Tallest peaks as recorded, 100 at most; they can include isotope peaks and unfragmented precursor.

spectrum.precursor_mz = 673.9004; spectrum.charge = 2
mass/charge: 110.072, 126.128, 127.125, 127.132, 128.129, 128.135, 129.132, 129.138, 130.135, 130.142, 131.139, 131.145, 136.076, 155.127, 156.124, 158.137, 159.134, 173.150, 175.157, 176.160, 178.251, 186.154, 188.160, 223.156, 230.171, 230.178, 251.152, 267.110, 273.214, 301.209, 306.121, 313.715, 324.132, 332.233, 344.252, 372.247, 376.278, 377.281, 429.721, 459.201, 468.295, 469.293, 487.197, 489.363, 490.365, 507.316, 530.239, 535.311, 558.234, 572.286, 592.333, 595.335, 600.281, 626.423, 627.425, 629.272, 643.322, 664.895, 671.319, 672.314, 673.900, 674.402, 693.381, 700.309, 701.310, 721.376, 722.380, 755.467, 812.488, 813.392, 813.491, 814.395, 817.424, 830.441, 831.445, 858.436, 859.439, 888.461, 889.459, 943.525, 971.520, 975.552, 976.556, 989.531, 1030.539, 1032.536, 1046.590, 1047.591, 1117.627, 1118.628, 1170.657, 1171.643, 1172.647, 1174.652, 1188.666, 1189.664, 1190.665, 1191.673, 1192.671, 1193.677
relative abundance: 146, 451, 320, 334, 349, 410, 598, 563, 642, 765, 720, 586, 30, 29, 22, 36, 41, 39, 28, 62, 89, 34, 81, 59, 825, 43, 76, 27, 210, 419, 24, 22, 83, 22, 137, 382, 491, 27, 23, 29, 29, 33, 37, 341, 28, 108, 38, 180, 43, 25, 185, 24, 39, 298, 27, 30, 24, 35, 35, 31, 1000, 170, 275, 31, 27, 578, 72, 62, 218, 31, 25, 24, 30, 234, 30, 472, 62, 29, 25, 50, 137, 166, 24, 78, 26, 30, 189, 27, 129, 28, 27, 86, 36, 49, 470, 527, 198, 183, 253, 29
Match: [+229.1629]-AAYGEHLK[+229.1629]
Chance of being right: 99%
Also possible: none close
Theoretical neutral mass: 1345.7760 Da
Precursor mass error: +7.6 ppm
Explained intensity: 81%
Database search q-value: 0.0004
Source protein: Glucose-1-phosphate thymidylyltransferase (Dhaf_4472, B8FWH6)
Residues: 276-283
Taxon: Desulfitobacterium hafniense
Stretches of unproven order: none
Annotated peaks: 110.072: H immonium | 126.128: tag reporter | 127.125: tag reporter | 127.132: tag reporter | 128.129: tag reporter | 128.135: tag reporter | 129.132: tag reporter | 129.138: tag reporter | 130.135: tag reporter | 130.142: tag reporter | 131.139: tag reporter | 131.145: tag reporter | 136.076: Y immonium | 223.156: int HL-CO | 230.171: tag ion | 251.152: int HL | 267.110: int EH | 273.214: a(1) | 301.209: b(1) | 306.121: int GEH-H2O | 324.132: int GEH | 344.252: a(2) | 372.247: b(2) | 376.278: y(1) | 377.281: y(1) 13C | 429.721: b(6)^2 | 487.197: int YGEH | 489.363: y(2) | 490.365: y(2) 13C | 507.316: a(3) | 535.311: b(3) | 592.333: b(4) | 626.423: y(3) | 627.425: y(3) 13C | 664.895: p-H2O^2 | 673.900: p^2 | 674.402: p^2 13C | 693.381: a(5) | 721.376: b(5) | 722.380: b(5) 13C | 755.467: y(4) | 812.488: y(5) | 813.491: y(5) 13C | 830.441: a(6) | 831.445: a(6) 13C | 858.436: b(6) | 859.439: b(6) 13C | 943.525: a(7) | 971.520: b(7) | 975.552: y(6) | 976.556: y(6) 13C | 1046.590: y(7) | 1047.591: y(7) 13C

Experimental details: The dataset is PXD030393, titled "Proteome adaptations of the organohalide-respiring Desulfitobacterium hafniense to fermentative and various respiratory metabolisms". Sample origin: Desulfitobacterium hafniense DCB-2. Sample details: strain: DCB-2; material: cells; extract: OFF-Gel peptide fraction; fraction: 09. Digestion: trypsin. Peptides were fragmented with HCD and the spectra were recorded on Orbitrap Fusion Lumos.